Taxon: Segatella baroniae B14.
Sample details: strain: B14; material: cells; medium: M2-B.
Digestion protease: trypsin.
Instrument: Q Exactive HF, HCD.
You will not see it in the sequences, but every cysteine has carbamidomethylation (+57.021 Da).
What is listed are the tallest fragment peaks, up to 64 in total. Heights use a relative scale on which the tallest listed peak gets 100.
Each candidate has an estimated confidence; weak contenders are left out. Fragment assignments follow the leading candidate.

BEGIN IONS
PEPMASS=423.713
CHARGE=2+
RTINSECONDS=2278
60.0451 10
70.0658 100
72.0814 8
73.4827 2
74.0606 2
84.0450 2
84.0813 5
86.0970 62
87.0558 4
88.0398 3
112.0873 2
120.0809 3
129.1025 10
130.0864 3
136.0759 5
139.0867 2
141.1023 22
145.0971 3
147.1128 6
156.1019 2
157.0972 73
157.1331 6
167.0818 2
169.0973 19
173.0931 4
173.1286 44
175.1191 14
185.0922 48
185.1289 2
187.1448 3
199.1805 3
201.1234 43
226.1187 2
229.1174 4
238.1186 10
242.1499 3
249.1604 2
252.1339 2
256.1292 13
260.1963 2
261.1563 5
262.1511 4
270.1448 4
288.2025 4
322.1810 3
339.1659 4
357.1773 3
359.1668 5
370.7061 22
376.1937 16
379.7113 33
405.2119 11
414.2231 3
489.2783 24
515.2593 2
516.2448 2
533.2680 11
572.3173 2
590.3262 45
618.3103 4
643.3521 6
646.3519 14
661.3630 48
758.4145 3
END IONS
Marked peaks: 84.0450 (immonium E-H2O); 84.0813 (immonium K-NH3); 86.0970 (immonium L/I); 87.0558 (immonium N); 88.0398 (a1); 129.1025 (y1-H2O); 130.0864 (y1-NH3); 147.1128 (y1); 201.1234 (a2); 229.1174 (b2); 261.1563 (y2); 618.3103 (y5)
Possible sequences:
* DIDLENK [80%]
* none of these [20%]
Precursor neutral mass: 845.411 Da